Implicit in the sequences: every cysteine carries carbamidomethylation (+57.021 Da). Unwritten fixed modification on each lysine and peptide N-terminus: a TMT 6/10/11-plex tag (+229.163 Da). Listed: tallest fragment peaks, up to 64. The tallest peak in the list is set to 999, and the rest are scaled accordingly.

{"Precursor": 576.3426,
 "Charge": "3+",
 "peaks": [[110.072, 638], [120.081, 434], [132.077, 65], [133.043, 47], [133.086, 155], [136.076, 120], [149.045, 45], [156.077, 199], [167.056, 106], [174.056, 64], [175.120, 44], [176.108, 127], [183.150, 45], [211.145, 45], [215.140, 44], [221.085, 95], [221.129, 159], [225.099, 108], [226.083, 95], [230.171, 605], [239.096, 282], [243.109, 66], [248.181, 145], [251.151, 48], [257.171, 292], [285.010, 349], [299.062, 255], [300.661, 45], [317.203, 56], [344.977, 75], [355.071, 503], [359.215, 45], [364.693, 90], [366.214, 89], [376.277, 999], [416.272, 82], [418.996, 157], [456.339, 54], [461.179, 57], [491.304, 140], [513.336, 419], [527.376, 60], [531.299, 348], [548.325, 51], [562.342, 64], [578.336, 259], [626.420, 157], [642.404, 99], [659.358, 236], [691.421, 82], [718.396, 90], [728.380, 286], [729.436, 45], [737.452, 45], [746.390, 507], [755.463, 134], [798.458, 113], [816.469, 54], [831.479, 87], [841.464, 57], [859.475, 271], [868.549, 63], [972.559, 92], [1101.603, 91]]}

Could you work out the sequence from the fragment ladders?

Neutral mass 1726.006 Da (precursor m/z 576.3426, 3+).

y ions, from the C-terminus, starting at water plus a proton (19.018):
y1 376.277: +357.259 = K(+229.16)
y2 513.336: +137.059 = H
y3 626.420: +113.084 = L/I
y4 755.463: +129.043 = E
y5 868.549: +113.086 = L/I
The gap from the last y ion to the whole peptide (MH+) is 858.46, which corresponds to a gap (residues unknown)

b ladder from the N-terminus, baseline proton = 1.007:
b1 317.203: +316.196 = S with the terminal +229.16
b2 416.272: +99.069 = V
b3 531.299: +115.027 = a gap consistent with D
b4 659.358: +128.059 = Q
b5 746.390: +87.032 = S
b6 859.475: +113.085 = L/I
b7 972.559: +113.084 = L/I
b8 1101.603: +129.044 = E
Step from the final b ion to the whole peptide (MH+ - H2O): 607.40 = a gap (residues unknown)

The steps fix SV[115.027]QSLLELHK, where a mass stands for residues that they leave open. L stands for leucine or isoleucine, which have the same mass.

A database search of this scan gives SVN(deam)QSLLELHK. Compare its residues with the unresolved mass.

115.027: N(deam), 115.027 by calculation
Total: 1726.003 Da calculated, 1726.006 Da from the precursor.

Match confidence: 98%
Annotation: {"110.072": "imm(H)", "230.171": "intact tag", "251.151": "internal LH", "257.171": "y2 2+", "317.203": "b1", "376.277": "y1", "416.272": "b2", "513.336": "y2", "531.299": "b3", "626.420": "y3", "659.358": "b4", "718.396": "a5", "728.380": "b5-H2O", "737.452": "y4-H2O", "746.390": "b5", "755.463": "y4", "831.479": "a6", "841.464": "b6-H2O", "859.475": "b6", "868.549": "y5", "972.559": "b7", "1101.603": "b8"}